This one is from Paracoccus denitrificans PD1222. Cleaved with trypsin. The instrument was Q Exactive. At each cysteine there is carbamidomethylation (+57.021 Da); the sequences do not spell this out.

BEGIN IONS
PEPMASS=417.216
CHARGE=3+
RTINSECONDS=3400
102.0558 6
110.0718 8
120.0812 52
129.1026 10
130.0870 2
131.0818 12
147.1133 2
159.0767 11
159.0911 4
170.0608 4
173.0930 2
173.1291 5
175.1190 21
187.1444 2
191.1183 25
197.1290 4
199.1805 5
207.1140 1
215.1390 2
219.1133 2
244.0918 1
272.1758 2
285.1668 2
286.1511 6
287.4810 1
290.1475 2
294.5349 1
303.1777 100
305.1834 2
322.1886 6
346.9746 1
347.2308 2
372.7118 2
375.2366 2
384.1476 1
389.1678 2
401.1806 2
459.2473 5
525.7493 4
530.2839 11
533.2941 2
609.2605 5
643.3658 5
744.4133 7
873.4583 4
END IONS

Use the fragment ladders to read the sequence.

With a charge of 3+, the precursor at m/z 417.216 amounts to 1248.626 Da as a neutral molecule.

The y-ion series, read from the C-terminus, with a start of 19.018 (water plus a proton):
y1 175.1190: +156.1012 = R
y2 322.1886: +147.0696 = F
y3 459.2473: +137.0587 = H
y4 530.2839: +71.0366 = A
y5 643.3658: +113.0819 = L/I
y6 744.4133: +101.0475 = T
y7 873.4583: +129.0450 = E
MH+ - last y ion: 376.18 = a stretch of undetermined residues

Putting the steps together: [376.18 Da]ETLAHFR. This is not a full sequence. Leu and Ile weigh the same, so both are written L.

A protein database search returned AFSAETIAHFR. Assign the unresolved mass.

Gap 376.18 -> AFSA (376.175)
Total: 1248.625 Da calculated, 1248.626 Da from the precursor.

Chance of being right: 99%
Identified fragments: 175.1190 is y1 | 322.1886 is y2 | 459.2473 is y3 | 530.2839 is y4 | 643.3658 is y5 | 744.4133 is y6 | 372.7118 is y6^2 | 873.4583 is y7 | 219.1133 is b2 | 191.1183 is a2 | 131.0818 is internal SA-CO | 159.0767 is internal SA | 187.1444 is internal TI-CO | 197.1290 is internal TI-H2O | 215.1390 is internal TI | 389.1678 is internal SAET | 102.0558 is Imm-E | 110.0718 is Imm-H | 120.0812 is Imm-F